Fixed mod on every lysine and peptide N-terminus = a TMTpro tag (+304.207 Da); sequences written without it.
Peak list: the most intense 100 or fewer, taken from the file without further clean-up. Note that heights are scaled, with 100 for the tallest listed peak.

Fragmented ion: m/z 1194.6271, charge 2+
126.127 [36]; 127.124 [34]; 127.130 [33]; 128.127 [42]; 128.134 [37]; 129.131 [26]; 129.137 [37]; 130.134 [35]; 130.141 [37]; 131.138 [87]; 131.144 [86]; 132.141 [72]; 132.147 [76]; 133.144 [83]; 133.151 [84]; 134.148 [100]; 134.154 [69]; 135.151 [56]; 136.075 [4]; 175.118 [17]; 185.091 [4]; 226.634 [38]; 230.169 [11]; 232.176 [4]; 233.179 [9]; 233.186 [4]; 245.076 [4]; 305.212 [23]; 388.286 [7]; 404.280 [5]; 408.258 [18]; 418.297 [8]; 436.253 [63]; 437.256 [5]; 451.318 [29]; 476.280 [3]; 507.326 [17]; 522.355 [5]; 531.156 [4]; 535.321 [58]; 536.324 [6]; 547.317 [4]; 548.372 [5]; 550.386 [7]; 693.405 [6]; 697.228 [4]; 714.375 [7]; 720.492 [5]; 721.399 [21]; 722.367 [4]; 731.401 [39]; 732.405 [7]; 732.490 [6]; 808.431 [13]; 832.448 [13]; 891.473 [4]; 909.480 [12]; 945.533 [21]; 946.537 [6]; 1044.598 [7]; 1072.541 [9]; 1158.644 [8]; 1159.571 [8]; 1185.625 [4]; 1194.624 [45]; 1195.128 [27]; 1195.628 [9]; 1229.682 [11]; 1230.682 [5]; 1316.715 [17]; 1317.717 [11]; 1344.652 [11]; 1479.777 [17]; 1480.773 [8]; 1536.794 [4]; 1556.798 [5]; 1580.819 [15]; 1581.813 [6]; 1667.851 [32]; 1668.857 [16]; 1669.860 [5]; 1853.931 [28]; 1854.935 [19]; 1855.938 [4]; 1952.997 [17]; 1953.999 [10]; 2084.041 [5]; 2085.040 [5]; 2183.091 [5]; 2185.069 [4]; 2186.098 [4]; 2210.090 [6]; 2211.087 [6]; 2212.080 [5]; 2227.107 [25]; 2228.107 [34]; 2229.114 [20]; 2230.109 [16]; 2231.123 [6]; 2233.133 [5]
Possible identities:
  MVWSTYSANVLTPSATVTR, probability 99%
Modifications: only the fixed ones
Calculated mass: 2387.2480 Da
Error: -3.5 ppm
Share of listed intensity explained: 85%
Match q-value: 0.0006
Neutral mass: 2387.240 Da
What each peak is:
- tag reporter, 126.13
- tag reporter, 127.12
- tag reporter, 127.13
- tag reporter, 128.13
- tag reporter, 128.13
- tag reporter, 129.13
- tag reporter, 129.14
- tag reporter, 130.13
- tag reporter, 130.14
- tag reporter, 131.14
- tag reporter, 131.14
- tag reporter, 132.14
- tag reporter, 132.15
- tag reporter, 133.14
- tag reporter, 133.15
- tag reporter, 134.15
- tag reporter, 134.15
- tag reporter, 135.15
- Imm-Y, 136.08
- y1, 175.12
- internal PS, 185.09
- cleaved tag, 305.21
- a1, 408.26
- b1, 436.25
- b1 13C, 437.26
- y4, 476.28
- a2, 507.33
- b2, 535.32
- b2 13C, 536.32
- y5, 547.32
- a3, 693.41
- y7-NH3, 714.38
- b3, 721.40
- y7, 731.40
- y7 13C, 732.41
- b4, 808.43
- y8, 832.45
- b5-H2O, 891.47
- b5, 909.48
- y9, 945.53
- y9 13C, 946.54
- y10, 1044.60
- b6, 1072.54
- y11, 1158.64
- b7, 1159.57
- parent-H2O++, 1185.63
- parent++, 1194.62
- parent++ 13C, 1195.13
- parent++ 13C2, 1195.63
- y12, 1229.68
- y12 13C, 1230.68
- y13, 1316.72
- y13 13C, 1317.72
- b9, 1344.65
- y14, 1479.78
- y14 13C, 1480.77
- b11, 1556.80
- y15, 1580.82
- y15 13C, 1581.81
- y16, 1667.85
- y16 13C, 1668.86
- y16 13C2, 1669.86
- y17, 1853.93
- y17 13C, 1854.94
- y17 13C2, 1855.94
- y18, 1953.00
- y18 13C, 1954.00

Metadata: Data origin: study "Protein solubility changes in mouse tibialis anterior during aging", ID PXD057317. The sample under study is from Mus musculus. Experimental condition: material: tibialis anterior muscle; fraction: 30. Digestion: trypsin. Run on Orbitrap Exploris 480, fragmented with HCD.